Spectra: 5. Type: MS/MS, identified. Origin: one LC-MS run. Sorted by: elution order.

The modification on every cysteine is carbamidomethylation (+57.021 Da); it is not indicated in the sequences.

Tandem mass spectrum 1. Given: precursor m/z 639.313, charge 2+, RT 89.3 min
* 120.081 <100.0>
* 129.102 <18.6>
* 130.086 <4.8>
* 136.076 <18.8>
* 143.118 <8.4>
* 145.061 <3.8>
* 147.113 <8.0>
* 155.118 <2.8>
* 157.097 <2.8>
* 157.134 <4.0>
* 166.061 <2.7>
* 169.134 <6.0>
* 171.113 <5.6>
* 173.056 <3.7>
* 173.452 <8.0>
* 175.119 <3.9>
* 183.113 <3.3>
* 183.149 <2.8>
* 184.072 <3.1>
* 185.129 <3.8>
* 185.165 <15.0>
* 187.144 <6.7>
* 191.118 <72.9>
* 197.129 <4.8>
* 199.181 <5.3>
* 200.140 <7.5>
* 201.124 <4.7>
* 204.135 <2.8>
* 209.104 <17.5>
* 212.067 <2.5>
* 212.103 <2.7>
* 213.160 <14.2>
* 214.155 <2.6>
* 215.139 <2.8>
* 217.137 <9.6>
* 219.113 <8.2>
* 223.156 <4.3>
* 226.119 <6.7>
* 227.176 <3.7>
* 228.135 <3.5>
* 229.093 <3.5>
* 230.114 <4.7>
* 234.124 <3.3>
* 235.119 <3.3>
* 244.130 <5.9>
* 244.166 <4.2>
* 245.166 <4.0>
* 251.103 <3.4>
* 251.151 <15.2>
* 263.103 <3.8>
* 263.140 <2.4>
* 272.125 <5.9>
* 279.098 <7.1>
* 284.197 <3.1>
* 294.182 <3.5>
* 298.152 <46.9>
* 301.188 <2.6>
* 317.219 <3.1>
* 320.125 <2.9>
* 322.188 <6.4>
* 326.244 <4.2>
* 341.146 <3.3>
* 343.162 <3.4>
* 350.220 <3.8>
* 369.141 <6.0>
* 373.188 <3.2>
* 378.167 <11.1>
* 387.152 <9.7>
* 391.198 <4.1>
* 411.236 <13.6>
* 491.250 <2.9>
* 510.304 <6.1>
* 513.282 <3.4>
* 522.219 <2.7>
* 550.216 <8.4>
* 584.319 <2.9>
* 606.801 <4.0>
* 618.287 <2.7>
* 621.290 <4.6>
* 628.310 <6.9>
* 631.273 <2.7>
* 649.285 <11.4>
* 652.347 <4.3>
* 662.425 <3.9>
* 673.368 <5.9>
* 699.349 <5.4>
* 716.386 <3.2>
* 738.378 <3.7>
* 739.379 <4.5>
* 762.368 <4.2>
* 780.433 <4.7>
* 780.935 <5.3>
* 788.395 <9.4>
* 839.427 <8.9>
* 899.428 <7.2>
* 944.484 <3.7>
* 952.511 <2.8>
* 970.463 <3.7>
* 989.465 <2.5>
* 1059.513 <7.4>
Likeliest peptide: AFDGVDYVIHAA (prob. 0.99)
Molecular formula: C59H84N14O18
Backbone bonds with an ion: 7 of 11
Protein: UDP-N-acetylglucosamine 4,6-dehydratase (pseB, Q8R6G1)
Identified fragments: 120.081 [Imm-F] | 136.076 [Imm-Y] | 191.118 [a2] | 219.113 [b2] | 272.125 [int DGV] | 298.152 [y3] | 320.125 [int FDG] | 322.188 [int IHA] | 350.220 [int VIH] | 378.167 [int VDY] | 387.152 [int DGVD] | 411.236 [y4] | 491.250 [int DYVI] | 510.304 [y5] | 513.282 [int YVIH] | 673.368 [y6] | 788.395 [y7] | 944.484 [y9] | 1059.513 [y10]

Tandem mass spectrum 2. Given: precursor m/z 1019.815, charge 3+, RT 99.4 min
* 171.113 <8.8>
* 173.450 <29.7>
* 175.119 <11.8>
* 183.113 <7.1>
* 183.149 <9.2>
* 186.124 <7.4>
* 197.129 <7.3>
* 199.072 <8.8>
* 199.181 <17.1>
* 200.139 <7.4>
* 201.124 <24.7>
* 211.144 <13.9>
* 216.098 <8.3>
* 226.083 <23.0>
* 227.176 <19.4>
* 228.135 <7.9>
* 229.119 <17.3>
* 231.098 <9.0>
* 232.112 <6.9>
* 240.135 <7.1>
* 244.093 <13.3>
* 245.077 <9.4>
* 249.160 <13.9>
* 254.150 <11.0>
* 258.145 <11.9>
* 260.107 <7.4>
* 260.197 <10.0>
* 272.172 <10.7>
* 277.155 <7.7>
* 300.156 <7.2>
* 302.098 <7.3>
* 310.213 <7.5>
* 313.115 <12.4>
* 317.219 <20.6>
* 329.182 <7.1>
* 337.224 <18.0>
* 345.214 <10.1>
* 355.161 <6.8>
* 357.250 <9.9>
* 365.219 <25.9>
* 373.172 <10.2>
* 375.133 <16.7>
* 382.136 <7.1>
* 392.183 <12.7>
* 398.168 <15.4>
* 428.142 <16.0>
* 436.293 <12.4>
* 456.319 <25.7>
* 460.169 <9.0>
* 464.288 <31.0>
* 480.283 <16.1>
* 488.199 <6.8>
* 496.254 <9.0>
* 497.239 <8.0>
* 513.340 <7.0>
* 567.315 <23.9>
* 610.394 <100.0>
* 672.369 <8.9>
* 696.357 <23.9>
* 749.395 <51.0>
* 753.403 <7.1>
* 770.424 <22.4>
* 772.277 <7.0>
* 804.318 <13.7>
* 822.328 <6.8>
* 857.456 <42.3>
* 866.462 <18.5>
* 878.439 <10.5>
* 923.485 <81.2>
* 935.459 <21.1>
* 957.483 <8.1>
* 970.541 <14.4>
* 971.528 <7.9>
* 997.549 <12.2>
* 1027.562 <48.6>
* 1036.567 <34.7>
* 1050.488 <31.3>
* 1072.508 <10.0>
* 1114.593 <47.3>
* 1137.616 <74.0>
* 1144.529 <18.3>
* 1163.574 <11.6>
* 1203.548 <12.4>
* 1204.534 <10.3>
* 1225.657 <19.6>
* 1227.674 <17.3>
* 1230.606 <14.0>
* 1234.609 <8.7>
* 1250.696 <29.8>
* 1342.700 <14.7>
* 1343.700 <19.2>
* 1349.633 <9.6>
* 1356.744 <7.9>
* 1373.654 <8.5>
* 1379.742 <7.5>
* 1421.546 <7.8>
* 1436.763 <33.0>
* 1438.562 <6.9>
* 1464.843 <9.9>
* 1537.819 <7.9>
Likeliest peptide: ENSDYNVDKEDEYLDLSGLSCPGPLVK via the M+1 peak (prob. 0.90)
Molecular formula: C131H202N32O50S
Backbone bonds with an ion: 13 of 26
Protein: Pyridine nucleotide-disulfide oxidoreductase (cdr, D5REX5)
Identified fragments: 216.098 [a2] | 226.083 [b2-H2O] | 240.135 [int LSG-H2O] | 244.093 [b2] | 258.145 [int LSG] | 310.213 [int PLV] | 313.115 [b3-H2O] | 355.161 [int DKE-H2O] | 365.219 [int PGPL] | 373.172 [int DKE] | 392.183 [int YLD] | 428.142 [b4-H2O] | 456.319 [y4] | 464.288 [int PGPLV] | 488.199 [int DKED] | 513.340 [y5] | 610.394 [y6] | 753.403 [y7-NH3] | 770.424 [y7] | 804.318 [b7-H2O] | 822.328 [b7] | 857.456 [y8] | 970.541 [y9] | 1027.562 [y10] | 1114.593 [y11] | 1227.674 [y12] | 1342.700 [y13] | 1343.700 [y13 isotope] | 1421.546 [b12-NH3] | 1438.562 [b12]

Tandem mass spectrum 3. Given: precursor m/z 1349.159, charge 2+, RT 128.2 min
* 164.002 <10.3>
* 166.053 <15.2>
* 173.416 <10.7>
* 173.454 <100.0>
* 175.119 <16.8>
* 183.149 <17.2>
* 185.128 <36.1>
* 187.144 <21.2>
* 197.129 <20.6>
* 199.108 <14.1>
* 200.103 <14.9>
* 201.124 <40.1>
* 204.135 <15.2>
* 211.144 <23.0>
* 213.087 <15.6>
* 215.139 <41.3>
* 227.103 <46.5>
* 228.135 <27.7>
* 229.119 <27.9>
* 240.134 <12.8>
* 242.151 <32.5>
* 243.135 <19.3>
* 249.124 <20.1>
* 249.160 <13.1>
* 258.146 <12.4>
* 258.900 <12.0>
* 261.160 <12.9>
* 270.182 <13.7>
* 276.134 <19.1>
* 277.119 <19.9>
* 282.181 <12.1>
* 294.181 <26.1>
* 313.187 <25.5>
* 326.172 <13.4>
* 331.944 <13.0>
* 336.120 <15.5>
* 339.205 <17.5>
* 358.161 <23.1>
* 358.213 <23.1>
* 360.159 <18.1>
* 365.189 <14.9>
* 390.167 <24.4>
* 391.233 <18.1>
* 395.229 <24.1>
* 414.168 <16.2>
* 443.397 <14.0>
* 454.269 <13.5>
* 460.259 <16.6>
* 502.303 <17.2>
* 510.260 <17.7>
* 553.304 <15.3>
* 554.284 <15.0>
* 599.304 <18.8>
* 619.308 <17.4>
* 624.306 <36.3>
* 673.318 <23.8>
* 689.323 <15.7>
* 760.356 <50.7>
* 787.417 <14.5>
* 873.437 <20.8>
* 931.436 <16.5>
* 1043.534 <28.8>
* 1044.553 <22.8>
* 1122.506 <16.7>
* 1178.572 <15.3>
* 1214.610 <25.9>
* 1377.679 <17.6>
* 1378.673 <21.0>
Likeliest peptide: ALQFEAGELDMIYGNGLISYDTFK via the M+2 peak (prob. 0.99)
Molecular formula: C123H183N27O39S
Backbone bonds with an ion: 12 of 23
Protein: Nickel ABC transporter, periplasmic nickel-binding protein (nikA, D5RAX1)
Identified fragments: 185.128 [b2] | 294.181 [y2] | 313.187 [b3] | 358.161 [int ELD] | 360.159 [int LDM] | 395.229 [y3] | 460.259 [b4] | 510.260 [y4] | 673.318 [y5] | 760.356 [y6] | 873.437 [y7] | 1043.534 [y9] | 1214.610 [y11] | 1377.679 [y12] | 1378.673 [y12 isotope]

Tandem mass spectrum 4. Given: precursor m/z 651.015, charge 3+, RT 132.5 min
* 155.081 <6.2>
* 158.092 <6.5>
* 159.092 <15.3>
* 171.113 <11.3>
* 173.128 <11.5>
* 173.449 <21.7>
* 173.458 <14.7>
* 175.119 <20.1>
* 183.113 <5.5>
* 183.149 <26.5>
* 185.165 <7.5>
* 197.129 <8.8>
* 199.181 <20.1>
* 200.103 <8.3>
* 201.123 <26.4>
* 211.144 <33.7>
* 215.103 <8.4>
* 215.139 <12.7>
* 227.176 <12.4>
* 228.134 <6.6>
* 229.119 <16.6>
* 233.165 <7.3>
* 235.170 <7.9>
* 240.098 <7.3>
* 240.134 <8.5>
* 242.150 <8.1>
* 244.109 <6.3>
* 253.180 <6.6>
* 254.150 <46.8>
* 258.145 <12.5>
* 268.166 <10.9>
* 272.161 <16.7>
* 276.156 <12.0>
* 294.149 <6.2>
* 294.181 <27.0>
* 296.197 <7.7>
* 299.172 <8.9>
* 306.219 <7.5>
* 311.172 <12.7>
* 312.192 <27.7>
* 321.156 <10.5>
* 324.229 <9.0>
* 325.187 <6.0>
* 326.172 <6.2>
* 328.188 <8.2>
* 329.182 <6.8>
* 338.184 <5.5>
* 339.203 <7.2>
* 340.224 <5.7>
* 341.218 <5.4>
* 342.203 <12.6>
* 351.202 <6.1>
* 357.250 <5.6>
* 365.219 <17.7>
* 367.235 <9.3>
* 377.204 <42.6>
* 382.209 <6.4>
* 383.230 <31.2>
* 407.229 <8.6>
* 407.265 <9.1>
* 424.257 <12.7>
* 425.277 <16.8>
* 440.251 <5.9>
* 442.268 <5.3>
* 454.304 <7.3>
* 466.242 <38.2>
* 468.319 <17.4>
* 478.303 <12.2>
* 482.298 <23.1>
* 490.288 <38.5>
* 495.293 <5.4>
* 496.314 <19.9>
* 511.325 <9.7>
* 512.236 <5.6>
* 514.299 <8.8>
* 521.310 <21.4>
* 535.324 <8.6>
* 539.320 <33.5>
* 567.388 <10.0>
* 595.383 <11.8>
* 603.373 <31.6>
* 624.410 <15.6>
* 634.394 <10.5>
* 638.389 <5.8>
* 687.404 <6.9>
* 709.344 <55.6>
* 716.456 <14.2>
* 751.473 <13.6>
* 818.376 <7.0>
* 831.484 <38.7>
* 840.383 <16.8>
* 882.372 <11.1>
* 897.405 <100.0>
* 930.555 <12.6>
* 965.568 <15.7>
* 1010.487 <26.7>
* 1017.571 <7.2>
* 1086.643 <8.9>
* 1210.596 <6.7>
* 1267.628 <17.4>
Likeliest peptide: GTLIGAAVGSLLGMGWGAYR via the M+1 peak (prob. 0.99)
Molecular formula: C88H140N24O24S
Backbone bonds with an ion: 11 of 19
Protein: OmpA family protein (pdsO, D5REW7)
Identified fragments: 158.092 [y1-NH3] | 159.092 [Imm-W] | 175.119 [y1] | 200.103 [int GAA] | 228.134 [int AVG] | 240.134 [int GSL-H2O] | 242.150 [int IGA] | 254.150 [b3-H2O] | 258.145 [int GSL] | 272.161 [b3] | 299.172 [int GAAV] | 321.156 [y2-NH3] | 338.184 [y2] | 367.235 [b4-H2O] | 424.257 [b5-H2O] | 442.268 [b5] | 466.242 [y4] | 495.293 [b6-H2O] | 709.344 [y6] | 840.383 [y7] | 897.405 [y8] | 1010.487 [y9] | 1210.596 [y11] | 1267.628 [y12]

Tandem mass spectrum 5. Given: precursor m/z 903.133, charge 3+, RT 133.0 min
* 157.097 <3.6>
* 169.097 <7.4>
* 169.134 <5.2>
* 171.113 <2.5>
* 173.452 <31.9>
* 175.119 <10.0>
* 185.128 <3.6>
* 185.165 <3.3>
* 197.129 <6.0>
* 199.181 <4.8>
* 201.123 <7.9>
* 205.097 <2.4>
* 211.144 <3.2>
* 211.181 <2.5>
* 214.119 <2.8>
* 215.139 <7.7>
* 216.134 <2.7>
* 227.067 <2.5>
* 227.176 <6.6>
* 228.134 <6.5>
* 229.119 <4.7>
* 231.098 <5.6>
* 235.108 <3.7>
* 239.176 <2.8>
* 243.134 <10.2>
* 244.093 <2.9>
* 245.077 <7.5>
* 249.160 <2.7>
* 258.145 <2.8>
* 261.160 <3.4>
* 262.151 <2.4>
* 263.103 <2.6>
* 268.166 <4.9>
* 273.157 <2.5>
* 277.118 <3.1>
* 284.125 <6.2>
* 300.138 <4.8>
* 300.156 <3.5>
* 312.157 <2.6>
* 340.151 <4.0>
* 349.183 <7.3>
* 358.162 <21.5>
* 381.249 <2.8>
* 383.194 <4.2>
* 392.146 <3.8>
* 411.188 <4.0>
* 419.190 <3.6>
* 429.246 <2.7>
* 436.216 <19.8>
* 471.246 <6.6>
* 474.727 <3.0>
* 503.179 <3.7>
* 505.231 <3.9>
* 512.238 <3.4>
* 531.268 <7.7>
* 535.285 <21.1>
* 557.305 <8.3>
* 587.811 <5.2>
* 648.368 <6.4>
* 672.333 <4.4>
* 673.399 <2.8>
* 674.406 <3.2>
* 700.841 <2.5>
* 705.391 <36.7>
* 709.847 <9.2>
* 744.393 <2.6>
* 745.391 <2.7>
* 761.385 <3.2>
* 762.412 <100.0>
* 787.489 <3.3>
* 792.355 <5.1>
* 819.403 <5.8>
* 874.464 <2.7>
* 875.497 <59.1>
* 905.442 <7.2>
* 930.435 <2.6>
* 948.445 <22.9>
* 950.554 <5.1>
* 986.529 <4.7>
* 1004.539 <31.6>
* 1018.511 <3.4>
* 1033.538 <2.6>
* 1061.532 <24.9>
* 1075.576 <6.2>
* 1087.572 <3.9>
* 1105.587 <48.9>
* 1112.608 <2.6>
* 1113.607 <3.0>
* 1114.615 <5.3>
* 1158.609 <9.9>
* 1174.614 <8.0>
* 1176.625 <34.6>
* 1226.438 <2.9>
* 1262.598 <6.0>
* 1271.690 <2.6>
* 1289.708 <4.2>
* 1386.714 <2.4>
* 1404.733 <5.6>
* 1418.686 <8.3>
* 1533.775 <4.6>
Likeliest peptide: GVGSKQN[+0.9840]FELLEDLATEIGGIVSSSR (prob. 0.99)
Molecular formula: C116H191N31O43
Backbone bonds with an ion: 23 of 25
Protein: Electron transfer flavoprotein FAD-binding domain protein (etfA, D5RDU7)
Identified fragments: 157.097 [b2] | 171.113 [int IG] | 175.119 [y1] | 185.128 [int LA] | 199.181 [int LL-CO] | 201.123 [int DL-CO] | 214.119 [b3] | 215.139 [int EL-CO] | 216.134 [int SK] | 227.067 [int ED-H2O] | 227.176 [int LL] | 228.134 [int IGG] | 229.119 [int DL] | 231.098 [int TE] | 235.108 [int N[+0.9840]F-CO] | 243.134 [int EL] | 244.093 [int QN[+0.9840]] | 245.077 [int ED] | 262.151 [y2] | 263.103 [int N[+0.9840]F] | 273.157 [int GSK] | 277.118 [int FE] | 300.156 [int DLA] | 340.151 [int LED-H2O] | 349.183 [y3] | 358.162 [int LED] | 392.146 [int N[+0.9840]FE] | 419.190 [y4-NH3] | 429.246 [b5] | 436.216 [y4] | 471.246 [int LLED] | 474.727 [b9++] | 505.231 [int N[+0.9840]FEL] | 531.268 [b10++] | 535.285 [y5] | 557.305 [b6] | 587.811 [b11++] | 648.368 [y6] | 672.333 [b7] | 700.841 [b13-H2O++] | 705.391 [y7] | 709.847 [b13++] | 745.391 [y8-NH3] | 762.412 [y8] | 819.403 [b8] | 875.497 [y9] | 930.435 [b9-H2O] | 948.445 [b9] | 986.529 [y10-H2O] | 1004.539 [y10] | 1033.538 [a10] | 1061.532 [b10] | 1087.572 [y11-H2O] | 1105.587 [y11] | 1158.609 [y12-H2O] | 1174.614 [b11] | 1176.625 [y12] | 1271.690 [y13-H2O] | 1289.708 [y13] | 1386.714 [y14-H2O] | 1404.733 [y14] | 1418.686 [b13] | 1533.775 [y15]

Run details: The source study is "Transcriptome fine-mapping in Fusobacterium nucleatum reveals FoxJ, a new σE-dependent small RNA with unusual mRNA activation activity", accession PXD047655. Origin (species): Fusobacterium nucleatum subsp. nucleatum ATCC 23726. The sample: strain: ATCC 23726; material: cells; genome: NZ_CP028109.1. The digest was prepared with trypsin. Measured on Orbitrap Fusion (HCD).